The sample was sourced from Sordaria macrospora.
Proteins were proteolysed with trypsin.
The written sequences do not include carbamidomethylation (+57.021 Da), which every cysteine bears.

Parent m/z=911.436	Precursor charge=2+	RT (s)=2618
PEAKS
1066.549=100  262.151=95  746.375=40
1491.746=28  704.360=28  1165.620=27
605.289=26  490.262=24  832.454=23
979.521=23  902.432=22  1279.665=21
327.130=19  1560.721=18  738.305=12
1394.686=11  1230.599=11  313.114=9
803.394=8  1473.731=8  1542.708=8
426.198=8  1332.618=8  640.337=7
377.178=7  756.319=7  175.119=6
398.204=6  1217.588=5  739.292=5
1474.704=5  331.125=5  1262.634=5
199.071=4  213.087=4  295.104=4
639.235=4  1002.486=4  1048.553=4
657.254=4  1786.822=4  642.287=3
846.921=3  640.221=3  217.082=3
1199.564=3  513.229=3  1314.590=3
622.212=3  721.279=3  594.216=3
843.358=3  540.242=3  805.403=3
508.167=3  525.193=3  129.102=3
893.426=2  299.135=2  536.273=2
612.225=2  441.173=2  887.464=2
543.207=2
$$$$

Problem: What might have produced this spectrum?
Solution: ESNPDNVSFKVDLDSR (secure)

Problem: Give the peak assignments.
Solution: 175.12 is y1+ | 262.15 is y2+ | 377.18 is y3+ | 490.26 is y4+ | 605.29 is y5+ | 704.36 is y6+ | 832.45 is y7+ | 979.52 is y8+ | 1066.55 is y9+ | 1165.62 is y10+ | 1279.67 is y11+ | 640.34 is y11++ | 1394.69 is y12+ | 1491.75 is y13+ | 746.38 is y13++ | 803.39 is y14++ | 846.92 is y15++ | 217.08 is b2+ | 331.13 is b3+ | 543.21 is b5+ | 657.25 is b6+ | 756.32 is b7+ | 843.36 is b8+ | 1217.59 is b11+ | 1332.62 is b12+ | 1560.72 is b14+ | 1048.55 is y9-H2O+ | 1262.63 is y11-NH3+ | 1473.73 is y13-H2O+ | 1474.70 is y13-NH3+ | 199.07 is b2-H2O+ | 313.11 is b3-H2O+ | 525.19 is b5-H2O+ | 639.24 is b6-H2O+ | 640.22 is b6-NH3+ | 738.31 is b7-H2O+ | 739.29 is b7-NH3+ | 1199.56 is b11-H2O+ | 1314.59 is b12-H2O+ | 1542.71 is b14-H2O+ | 902.43 is precursor-H2O++ | 213.09 is int(PD) | 299.14 is int(SNP) | 327.13 is int(NPD) | 426.20 is int(PDNV) | 441.17 is int(NPDN) | 513.23 is int(PDNVS)

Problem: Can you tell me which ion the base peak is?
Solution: Peak at m/z 1066.549, assigned y9+: the last 9 residues (SFKVDLDSR), charge 1+.

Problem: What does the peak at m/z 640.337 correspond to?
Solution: At m/z 640.337 the ion is y11++, which denotes the last 11 residues (NVSFKVDLDSR), charge 2+.

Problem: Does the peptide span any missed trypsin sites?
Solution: The enzyme failed to cut after K10, giving a count of 1.

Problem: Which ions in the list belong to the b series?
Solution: b2, b3, b5, b6, b7, b8, b11, b12 and b14.